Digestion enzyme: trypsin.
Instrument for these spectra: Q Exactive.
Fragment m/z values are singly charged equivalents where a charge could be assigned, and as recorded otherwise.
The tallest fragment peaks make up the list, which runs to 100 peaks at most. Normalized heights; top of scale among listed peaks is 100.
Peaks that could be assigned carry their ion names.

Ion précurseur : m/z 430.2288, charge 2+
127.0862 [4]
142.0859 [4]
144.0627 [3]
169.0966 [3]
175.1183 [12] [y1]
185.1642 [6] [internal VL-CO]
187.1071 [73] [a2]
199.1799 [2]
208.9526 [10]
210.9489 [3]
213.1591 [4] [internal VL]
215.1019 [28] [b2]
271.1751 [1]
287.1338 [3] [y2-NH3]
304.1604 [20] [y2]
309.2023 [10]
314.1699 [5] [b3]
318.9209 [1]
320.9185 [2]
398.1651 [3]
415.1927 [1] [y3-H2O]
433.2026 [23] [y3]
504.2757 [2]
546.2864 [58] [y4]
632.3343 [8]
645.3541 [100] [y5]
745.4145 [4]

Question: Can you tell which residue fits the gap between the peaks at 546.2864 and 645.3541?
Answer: Observed difference: 99.0677. Matching residue: valine (V). Residue mass: 99.0684.

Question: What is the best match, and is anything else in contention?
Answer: DVVLEER
Certainty: confident, 99%